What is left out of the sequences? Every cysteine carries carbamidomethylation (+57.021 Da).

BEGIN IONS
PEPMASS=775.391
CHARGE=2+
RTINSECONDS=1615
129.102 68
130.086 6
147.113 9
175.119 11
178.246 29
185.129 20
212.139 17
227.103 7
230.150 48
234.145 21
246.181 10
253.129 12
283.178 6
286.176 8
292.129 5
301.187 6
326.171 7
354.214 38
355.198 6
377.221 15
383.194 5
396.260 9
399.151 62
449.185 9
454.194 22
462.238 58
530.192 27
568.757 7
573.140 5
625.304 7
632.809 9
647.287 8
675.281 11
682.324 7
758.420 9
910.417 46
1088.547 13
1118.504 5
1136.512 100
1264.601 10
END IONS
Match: IATKPEPMGYPMSK (99%)
Chemical formula: C69H112N16O20S2
Share of listed intensity explained: 66%
Cleavages seen: 9 of 13
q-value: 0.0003
Measured neutral mass: 1548.767 Da
Order not shown by the fragments: I1-A2, P5-E6, P7-M8, P11-M12
Peak labels: y1 147.113, y2 234.145, y4 462.238, y5 625.304, y6 682.324, y8 910.417, y10 1136.512, y10(2+) 568.757, y11 1264.601, y11(2+) 632.809, b2 185.129, b3 286.176, b10 1088.547, y1-18 129.102, y1-17 130.086, y10-18 1118.504, b4-18 396.260, int TK-18 212.139, int PE 227.103, int TK 230.150, int ATK-18 283.178, int ATK 301.187, int KPE 355.198, int PMGY 449.185, int PEPMGY 675.281

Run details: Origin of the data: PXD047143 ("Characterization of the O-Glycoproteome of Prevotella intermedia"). The sample was sourced from Prevotella intermedia ATCC 25611 = DSM 20706. Sample details: strain: ATCC 25611. Proteins were digested with trypsin. Instrument: Orbitrap Fusion Lumos (fragmentation by HCD).